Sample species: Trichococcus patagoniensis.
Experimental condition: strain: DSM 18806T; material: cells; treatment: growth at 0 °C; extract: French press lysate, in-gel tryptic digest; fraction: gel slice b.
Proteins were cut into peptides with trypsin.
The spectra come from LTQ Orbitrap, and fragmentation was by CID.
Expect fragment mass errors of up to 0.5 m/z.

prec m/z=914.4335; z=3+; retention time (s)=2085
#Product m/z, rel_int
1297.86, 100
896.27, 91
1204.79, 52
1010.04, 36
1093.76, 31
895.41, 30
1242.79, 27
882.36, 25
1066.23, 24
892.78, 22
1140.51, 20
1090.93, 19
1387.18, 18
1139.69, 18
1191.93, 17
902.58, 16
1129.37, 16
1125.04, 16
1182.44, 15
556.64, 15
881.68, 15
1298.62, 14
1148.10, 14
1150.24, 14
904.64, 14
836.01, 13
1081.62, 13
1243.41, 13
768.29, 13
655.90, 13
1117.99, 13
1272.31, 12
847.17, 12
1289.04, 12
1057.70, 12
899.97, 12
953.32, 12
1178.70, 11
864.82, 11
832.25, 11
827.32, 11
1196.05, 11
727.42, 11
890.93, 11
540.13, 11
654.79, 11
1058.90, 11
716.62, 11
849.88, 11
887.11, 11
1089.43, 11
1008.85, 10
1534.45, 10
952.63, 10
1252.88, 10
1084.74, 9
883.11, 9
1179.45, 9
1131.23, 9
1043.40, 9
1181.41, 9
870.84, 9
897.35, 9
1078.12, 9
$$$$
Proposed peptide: AAELGITPKEYVDGM[Oxidation]AQDM[Oxidation]QDLWK, confident, 99%
Formula: C119H185N29O41S2
Monoisotopic mass: 2740.2724 Da
Bond coverage: 6 of 23
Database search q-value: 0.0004
Protein: Methionine--tRNA ligase (metG, A0A2T5IPC9)
Precursor neutral mass: 2740.279 Da
Residues the ladder does not order: A1-I6, T7-K9, E10-G14, M15-A16, D18-L22, W23-K24
Identified fragments: 832.25 is b16^2; 881.68 is b9; 896.27 is b17^2; 1093.76 is y18^2; 1204.79 is b22^2; 1297.86 is y10